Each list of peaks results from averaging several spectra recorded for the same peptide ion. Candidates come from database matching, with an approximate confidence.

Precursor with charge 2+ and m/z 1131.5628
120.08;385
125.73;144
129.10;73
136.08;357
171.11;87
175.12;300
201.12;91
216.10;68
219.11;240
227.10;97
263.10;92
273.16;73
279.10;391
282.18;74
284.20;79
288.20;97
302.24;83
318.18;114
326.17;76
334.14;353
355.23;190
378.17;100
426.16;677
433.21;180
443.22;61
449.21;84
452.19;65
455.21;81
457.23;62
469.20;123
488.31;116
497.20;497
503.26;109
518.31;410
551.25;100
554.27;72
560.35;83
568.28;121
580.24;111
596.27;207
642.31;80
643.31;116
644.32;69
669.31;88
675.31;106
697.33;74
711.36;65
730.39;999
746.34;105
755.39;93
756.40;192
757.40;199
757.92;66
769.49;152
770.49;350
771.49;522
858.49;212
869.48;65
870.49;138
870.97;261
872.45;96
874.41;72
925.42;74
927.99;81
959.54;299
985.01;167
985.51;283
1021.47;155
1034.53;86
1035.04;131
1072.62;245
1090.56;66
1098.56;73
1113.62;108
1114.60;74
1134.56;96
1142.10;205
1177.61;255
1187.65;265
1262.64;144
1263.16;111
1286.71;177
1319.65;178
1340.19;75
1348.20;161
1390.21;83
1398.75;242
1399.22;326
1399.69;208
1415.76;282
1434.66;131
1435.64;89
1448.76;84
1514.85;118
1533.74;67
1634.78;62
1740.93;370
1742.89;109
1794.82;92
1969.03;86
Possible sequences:
1. LGIAIC(+57.02)TVDGQLFQAGDAQER (near certain)
Mods: carbamidomethylation on C6; Calculated monoisotopic mass: 2261.1110 Da; Matched intensity: 14%; Bonds covered: 15 of 20; Protein match: Glutaminase 2 (glsA2, P0A6W0); Residues: 41-61; Organism: Escherichia coli; Stretches of unproven order: L1-G2, G10-Q11, G16-D17, A18-E20
Peaks accounted for:
  120.08 immonium F
  175.12 y1
  355.23 b4
  1319.65 y12
  1021.47 y9
  1434.66 y13
  503.26 y4
  675.31 y6
  746.34 y7
  1134.56 y10
  1794.82 y16
  1435.64 y13 isotope
  171.11 b2
  284.20 b3
  874.41 y8
  1533.74 y14
  1634.78 y15

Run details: Sample species: Escherichia coli. For these spectra the fragmentation method was HCD.